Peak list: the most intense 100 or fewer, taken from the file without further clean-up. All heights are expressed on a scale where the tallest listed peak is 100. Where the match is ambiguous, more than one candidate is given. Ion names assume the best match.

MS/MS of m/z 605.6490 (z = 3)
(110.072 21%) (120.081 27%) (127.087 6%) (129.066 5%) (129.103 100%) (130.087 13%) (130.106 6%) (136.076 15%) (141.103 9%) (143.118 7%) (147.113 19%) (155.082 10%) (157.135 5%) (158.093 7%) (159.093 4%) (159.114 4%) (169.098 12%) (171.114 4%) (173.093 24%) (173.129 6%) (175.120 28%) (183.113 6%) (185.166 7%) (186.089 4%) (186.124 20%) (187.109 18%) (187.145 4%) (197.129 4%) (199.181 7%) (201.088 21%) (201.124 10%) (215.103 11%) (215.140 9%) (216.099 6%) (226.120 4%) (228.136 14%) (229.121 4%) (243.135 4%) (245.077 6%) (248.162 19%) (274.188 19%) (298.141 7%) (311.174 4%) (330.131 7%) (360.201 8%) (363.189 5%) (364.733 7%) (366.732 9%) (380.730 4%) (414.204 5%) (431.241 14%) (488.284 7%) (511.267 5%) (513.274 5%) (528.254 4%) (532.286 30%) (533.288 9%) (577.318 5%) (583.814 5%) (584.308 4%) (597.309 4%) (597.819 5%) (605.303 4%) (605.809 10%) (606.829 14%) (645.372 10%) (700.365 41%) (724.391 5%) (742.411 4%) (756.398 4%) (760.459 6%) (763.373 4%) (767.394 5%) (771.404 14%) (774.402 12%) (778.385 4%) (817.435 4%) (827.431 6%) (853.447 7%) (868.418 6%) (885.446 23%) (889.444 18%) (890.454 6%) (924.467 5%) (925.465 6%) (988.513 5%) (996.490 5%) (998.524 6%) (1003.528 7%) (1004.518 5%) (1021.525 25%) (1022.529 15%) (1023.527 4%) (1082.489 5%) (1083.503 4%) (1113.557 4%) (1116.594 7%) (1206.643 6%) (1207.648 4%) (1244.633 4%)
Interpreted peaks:
158.093,y1-NH3
173.093,a2
175.120,y1
201.088,b2
330.131,b3
360.201,y3
431.241,y4
532.286,y5
533.288,y5 isotope
645.372,y6
756.398,y7-H2O
827.431,b7
889.444,y8
890.454,y8 isotope
988.513,y9
1244.633,y11
Proposed sequence: AEELKQQVDELTAANR
Confidence in the match: secure
Modifications: none
Monoisotopic mass: 1813.9170 Da
Cleavages seen: 10 of 15
Protein: Isoform 3 of Dystonin (DST, Q03001-3)
Position in protein: 1361-1376
Measured neutral mass: 1813.925 Da
Residues whose order the peaks leave open: A1-E2, L4-K5, D9-E10, A14-N15

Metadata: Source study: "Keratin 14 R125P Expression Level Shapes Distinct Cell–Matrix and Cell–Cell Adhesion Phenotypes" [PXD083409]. Sample from Homo sapiens. Sample conditions: material: integrin adhesion complexes from keratinocytes; time: 72 h culture; extract: DTBP-crosslinked integrin adhesion complex isolation, in-gel trypsin digestion. Peptides were generated by digestion with trypsin. Spectra were acquired on Q Exactive HF.